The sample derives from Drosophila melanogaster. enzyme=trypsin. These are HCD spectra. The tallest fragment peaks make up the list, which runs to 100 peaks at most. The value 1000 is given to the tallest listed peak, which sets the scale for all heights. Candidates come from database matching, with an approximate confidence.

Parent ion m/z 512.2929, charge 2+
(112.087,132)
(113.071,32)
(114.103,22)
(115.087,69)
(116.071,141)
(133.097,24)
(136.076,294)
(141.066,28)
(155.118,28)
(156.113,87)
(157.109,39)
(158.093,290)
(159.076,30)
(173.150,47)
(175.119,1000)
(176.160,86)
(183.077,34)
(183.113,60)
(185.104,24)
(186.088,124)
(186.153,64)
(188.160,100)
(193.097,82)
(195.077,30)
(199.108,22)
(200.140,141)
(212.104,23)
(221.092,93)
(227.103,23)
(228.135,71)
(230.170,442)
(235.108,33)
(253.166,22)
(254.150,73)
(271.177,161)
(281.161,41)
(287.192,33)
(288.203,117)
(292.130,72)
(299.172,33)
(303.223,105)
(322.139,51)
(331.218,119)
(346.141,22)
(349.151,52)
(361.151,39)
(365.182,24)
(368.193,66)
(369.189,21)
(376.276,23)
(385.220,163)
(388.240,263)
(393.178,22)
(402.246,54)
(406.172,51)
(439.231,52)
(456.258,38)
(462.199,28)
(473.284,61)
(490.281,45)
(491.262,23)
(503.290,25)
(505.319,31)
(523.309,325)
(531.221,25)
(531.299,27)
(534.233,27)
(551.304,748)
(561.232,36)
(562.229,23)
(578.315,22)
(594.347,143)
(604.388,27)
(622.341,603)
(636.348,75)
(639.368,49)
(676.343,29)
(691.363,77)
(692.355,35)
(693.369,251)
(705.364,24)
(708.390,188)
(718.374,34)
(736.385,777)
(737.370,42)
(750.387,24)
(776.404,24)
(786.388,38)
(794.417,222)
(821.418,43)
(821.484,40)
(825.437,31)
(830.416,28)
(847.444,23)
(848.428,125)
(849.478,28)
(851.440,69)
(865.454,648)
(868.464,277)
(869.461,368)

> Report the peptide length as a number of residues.
The peptide is 7 residues long.

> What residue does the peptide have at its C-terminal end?
Arginine [R].

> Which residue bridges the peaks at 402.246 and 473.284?
The gap equals 71.038 and corresponds to alanine (A), which has a residue mass of 71.037.

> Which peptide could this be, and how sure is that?
[TMT6plex]-TGYANIR (confident, 99%)

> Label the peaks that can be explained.
175.119  y1+
288.203  y2+
402.246  y3+
473.284  y4+
636.348  y5+
693.369  y6+
331.218  b1+
388.240  b2+
551.304  b3+
622.341  b4+
736.385  b5+
157.109  y1-H2O+
158.093  y1-NH3+
271.177  y2-NH3+
385.220  y3-NH3+
456.258  y4-NH3+
676.343  y6-NH3+
718.374  b5-H2O+
303.223  a1+
523.309  a3+
594.347  a4+
708.390  a5+
503.290  prec-H2O++
186.088  internal AN
193.097  internal GY-CO
200.140  internal NI-CO
221.092  internal GY
228.135  internal NI
235.108  internal YA
292.130  internal GYA
299.172  internal ANI
349.151  internal YAN
406.172  internal GYAN
112.087  imm. R-NH3
136.076  imm. Y
230.170  whole tag

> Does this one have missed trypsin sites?
Missed sites: 0.

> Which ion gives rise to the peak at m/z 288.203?
The ion y2+ gives the peak at m/z 288.203; it corresponds to the last 2 residues (IR), charge 1+.

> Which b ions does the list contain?
b1, b2, b3, b4 and b5.